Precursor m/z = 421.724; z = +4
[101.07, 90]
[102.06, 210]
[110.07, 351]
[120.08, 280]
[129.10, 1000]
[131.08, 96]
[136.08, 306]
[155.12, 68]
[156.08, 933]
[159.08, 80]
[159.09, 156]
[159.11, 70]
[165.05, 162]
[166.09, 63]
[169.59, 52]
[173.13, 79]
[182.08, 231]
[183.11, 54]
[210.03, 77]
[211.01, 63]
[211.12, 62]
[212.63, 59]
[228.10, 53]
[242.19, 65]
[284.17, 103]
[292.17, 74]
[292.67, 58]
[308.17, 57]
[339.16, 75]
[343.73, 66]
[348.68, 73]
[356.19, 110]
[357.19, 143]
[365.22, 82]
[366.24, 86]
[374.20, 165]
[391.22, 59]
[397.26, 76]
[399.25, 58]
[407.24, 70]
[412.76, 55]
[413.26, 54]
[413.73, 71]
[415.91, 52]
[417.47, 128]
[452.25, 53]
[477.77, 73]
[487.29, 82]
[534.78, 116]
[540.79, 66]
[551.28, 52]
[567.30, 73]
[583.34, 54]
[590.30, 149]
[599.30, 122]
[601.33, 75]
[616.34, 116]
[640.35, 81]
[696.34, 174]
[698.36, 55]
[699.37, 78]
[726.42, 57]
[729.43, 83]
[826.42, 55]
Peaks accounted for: y1 156.08; y2 284.17; y3 397.26; y4 583.34; y4(2+) 292.17; y5 698.36; y6 826.42; y7(2+) 477.77; y8(2+) 534.78; y9(2+) 599.30; y11(2+) 699.37; b4 374.20; b5 487.29; b6 616.34; b10(2+) 551.28; y9-H2O(2+) 590.30; b2-NH3 183.11; b4-H2O 356.19; precursor-NH3(4+) 417.47; Q immonium 101.07; E immonium 102.06; H immonium 110.07; W immonium 159.09
Rank 1: KASSIENKQDWIKH - 0.99
PTMs: none | Theoretical neutral mass: 1682.8740 Da | Matched intensity: 43% | Backbone bonds with an ion: 11 of 13

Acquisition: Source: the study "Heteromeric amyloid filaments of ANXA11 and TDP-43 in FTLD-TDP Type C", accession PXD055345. The sample originates from Homo sapiens. Recorded for this sample: material: prefrontal cortex, sarkosyl-insoluble filament extract; clinical group: FTLD-TDP type C; extract: sarkosyl-insoluble, chymotrypsin digest; fraction: 3. The enzyme used for digestion was chymotrypsin. Acquisition: HCD on Q Exactive Plus.